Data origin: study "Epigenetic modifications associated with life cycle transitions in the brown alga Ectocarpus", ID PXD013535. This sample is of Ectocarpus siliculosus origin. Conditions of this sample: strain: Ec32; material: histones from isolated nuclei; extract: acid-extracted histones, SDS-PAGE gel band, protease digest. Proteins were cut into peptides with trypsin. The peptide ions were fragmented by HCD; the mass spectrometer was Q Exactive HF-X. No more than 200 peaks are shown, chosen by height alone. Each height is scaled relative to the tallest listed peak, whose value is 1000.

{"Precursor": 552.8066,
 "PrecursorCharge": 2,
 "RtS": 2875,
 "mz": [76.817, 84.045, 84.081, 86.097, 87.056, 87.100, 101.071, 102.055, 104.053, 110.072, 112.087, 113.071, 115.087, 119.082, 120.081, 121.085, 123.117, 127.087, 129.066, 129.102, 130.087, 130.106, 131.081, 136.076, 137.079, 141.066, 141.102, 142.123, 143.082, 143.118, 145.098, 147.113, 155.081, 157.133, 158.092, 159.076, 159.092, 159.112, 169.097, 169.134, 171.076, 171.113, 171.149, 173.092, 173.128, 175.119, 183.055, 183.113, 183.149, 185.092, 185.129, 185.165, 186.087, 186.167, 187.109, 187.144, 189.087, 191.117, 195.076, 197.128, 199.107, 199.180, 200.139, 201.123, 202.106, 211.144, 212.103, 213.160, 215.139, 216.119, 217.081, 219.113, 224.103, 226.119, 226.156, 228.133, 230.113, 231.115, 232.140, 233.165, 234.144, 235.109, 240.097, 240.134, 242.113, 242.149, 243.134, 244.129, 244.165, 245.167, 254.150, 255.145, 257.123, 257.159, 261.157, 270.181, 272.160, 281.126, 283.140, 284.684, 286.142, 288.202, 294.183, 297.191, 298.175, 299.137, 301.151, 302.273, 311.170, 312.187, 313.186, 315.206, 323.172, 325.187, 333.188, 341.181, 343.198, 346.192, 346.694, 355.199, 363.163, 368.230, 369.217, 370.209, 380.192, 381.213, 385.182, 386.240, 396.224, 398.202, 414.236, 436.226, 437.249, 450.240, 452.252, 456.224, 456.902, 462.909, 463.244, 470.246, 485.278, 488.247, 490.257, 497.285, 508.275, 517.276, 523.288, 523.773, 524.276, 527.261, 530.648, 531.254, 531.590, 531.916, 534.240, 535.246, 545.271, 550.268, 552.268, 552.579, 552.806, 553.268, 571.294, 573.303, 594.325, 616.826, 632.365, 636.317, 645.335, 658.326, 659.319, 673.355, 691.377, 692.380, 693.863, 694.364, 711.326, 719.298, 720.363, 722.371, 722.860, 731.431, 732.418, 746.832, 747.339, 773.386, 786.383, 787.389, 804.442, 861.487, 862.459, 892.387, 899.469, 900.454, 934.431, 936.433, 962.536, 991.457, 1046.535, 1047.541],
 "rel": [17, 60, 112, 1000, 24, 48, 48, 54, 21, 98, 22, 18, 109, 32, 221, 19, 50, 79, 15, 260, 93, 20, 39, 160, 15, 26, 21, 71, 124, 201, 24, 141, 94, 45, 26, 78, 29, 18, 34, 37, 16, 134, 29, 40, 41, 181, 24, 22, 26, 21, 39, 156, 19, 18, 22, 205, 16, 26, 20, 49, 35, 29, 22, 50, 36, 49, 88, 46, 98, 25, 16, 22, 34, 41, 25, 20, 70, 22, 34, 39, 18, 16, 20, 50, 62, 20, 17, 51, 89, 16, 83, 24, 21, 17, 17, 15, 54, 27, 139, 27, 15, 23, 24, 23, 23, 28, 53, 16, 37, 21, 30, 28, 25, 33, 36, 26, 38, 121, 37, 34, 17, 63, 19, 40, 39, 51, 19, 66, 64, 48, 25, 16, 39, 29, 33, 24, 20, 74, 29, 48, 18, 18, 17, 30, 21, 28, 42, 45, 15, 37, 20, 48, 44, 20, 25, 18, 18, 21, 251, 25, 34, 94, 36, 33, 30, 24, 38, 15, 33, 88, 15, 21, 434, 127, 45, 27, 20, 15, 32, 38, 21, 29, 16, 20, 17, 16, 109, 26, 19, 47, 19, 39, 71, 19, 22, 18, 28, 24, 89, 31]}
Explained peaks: imm L/I (86.097), y7 (691.377), y1-H2O (129.102), imm F (120.081), y1 (147.113), b4-H2O (283.140), y7 13C (692.380), b2 (143.082), y7²⁺ (346.192), imm K-NH3 (84.081), a2 (115.087), y1-NH3 (130.087), internal-ATG-H2O (212.103), internal-ATG (230.113), a5 (386.240), b5-H2O (396.224), b4 (301.151), y3 (381.213), b3 (244.129), internal-PAA (240.134), imm L/I 13C (87.100), internal-PAAAS (398.202), y9 (861.487), y5 (523.288), b3-H2O (226.119), internal-ATGL (343.198), internal-PAAA (311.170), y7²⁺ 13C (346.694), precursor²⁺ (552.806), y4 (452.252), y6 (594.325), y10 (962.536), b5 (414.236), y2 (294.183), internal-ATG 13C (231.115), y1-H2O 13C (130.106), imm F 13C (121.085), internal-PAAASF (545.271)
ID: AATGLPAAASFK [0.99]
Modifications: none
Theoretical neutral mass: 1103.5975 Da
Precursor mass error: +1.0 ppm
Protein: Probable bifunctional purine synthesis protein (Esi_0031_0020, D8LKS8)
Residues the ladder does not order: none
Probably mixed in: ITGPGSVFIQSTHTGR, 3+, precursor 553.29. Ions: y1 (175.119), b2 (215.139), y2 (232.140), b3 (272.160), y3 (333.188), y4 (470.246), y5 (571.294), y6 (658.326), y7 (786.383), y8 (899.469), y9 (1046.535)